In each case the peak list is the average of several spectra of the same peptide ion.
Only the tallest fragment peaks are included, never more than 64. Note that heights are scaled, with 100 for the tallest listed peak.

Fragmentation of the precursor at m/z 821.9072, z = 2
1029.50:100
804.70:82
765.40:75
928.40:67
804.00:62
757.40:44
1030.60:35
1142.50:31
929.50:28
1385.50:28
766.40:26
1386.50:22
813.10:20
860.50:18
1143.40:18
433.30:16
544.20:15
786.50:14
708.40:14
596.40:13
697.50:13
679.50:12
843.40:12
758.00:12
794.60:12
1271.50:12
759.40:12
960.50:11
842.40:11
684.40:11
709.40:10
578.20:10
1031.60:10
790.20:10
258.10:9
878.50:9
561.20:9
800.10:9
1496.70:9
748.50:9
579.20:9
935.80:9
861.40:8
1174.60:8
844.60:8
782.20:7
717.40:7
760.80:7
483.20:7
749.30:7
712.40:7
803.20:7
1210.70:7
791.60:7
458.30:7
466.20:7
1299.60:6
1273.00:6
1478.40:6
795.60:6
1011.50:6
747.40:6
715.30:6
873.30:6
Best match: EKNELTYGFQSAQK (99%)
Chemical formula: C72H111N19O25; Share of listed intensity explained: 61%; Backbone bonds with an ion: 11 of 13; Species: Escherichia coli; Residues the ladder does not order: S11-Q13
What each peak is:
258.10,b2
433.30,y4
483.20,b4-H2O
544.20,y5-NH3
561.20,y5
596.40,b5-H2O
697.50,b6-H2O
708.40,y6
715.30,b6
747.40,y7-H2O
748.50,y13-H2O++ or y7-NH3
757.40,y13++
765.40,y7
766.40,y7 M+1
813.10,precursor-H2O++
860.50,b7-H2O
878.50,b7
928.40,y8
929.50,y8 M+1
1011.50,y9-H2O
1029.50,y9
1030.60,y9 M+1
1142.50,y10
1143.40,y10 M+1
1210.70,b10
1271.50,y11
1385.50,y12
1386.50,y12 M+1
1496.70,b13

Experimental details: Sampled organism(s): Escherichia coli. Fragment ions were generated by CID. Expect fragment mass errors of up to 0.5 m/z.